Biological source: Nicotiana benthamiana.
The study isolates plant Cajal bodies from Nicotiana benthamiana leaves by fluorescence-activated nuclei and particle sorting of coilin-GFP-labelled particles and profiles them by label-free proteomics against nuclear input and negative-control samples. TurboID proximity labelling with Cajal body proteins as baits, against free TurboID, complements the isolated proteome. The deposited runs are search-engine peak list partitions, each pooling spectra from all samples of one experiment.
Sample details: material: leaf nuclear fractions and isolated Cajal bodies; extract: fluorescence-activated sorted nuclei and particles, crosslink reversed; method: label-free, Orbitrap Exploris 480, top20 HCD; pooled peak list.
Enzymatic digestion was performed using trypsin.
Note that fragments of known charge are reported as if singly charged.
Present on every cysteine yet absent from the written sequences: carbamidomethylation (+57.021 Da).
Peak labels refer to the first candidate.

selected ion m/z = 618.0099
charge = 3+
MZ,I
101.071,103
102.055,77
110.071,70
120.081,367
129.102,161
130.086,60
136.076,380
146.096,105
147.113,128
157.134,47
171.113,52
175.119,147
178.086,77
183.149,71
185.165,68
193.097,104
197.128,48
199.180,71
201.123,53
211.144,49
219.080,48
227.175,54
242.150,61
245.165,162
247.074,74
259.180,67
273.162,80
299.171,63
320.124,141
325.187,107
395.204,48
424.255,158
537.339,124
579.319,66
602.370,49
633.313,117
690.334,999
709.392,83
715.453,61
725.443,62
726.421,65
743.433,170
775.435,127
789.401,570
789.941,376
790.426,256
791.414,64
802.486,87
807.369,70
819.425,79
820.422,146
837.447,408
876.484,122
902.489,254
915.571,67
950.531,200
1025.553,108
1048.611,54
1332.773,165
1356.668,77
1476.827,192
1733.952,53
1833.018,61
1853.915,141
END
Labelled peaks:
175.12 → y1
633.31 → y5
690.33 → y6
789.40 → y7
395.20 → y7++
902.49 → y8
325.19 → b3
424.26 → b4
537.34 → b5
709.39 → b7
837.45 → b8
950.53 → b9
820.42 → b8-NH3
299.17 → int(GQL)
101.07 → imm. Q
Match: NPLVLN[+0.9840]GQLLVGNCLAR (prob. 95%)
Modified residues: deamidation on N6
Formula: C80H138N24O24S
Precursor error: +2.3 ppm
Intensity explained: 40%
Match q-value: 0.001
Measured neutral mass: 1851.008 Da